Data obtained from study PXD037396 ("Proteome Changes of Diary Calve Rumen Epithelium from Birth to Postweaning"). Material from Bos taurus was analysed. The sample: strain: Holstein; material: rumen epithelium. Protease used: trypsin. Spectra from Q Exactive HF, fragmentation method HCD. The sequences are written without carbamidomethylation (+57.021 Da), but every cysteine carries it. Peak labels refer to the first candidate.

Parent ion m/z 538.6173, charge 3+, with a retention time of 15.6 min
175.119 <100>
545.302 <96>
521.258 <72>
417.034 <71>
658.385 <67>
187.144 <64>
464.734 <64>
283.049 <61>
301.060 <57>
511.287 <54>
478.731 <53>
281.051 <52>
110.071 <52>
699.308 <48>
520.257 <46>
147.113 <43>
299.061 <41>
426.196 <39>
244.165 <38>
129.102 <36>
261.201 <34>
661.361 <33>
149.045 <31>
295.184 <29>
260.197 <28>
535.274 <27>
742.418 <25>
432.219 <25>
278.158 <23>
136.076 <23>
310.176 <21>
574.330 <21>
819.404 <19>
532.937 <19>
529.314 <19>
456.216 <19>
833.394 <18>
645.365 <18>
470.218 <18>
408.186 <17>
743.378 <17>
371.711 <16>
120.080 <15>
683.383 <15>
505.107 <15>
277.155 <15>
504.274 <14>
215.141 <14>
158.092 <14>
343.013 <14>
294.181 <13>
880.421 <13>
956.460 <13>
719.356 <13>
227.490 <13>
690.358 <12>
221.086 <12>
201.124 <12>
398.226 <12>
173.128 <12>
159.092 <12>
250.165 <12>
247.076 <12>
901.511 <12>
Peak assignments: 110.071 -> imm(H), 120.080 -> imm(F), 158.092 -> y1-NH3+, 175.119 -> y1+, 398.226 -> y6++, 432.219 -> y3+, 470.218 -> b7-NH3++, 478.731 -> b7++, 532.937 -> prec-NH3+++, 535.274 -> b8++, 545.302 -> y4+, 658.385 -> y5+, 690.358 -> b5+, 743.378 -> y11++, 819.404 -> b6+, 956.460 -> b7+
Proposed peptide: KFREEEHLLQER [high]
Molecular formula: C70H112N22O22
Precursor error: -1.3 ppm
Source protein: Trichohyalin (TCHH, A0A3Q1LZM5)
Location: 781-792
Observed mass: 1612.830 Da
Order not shown by the fragments: F2-E5, Q10-E11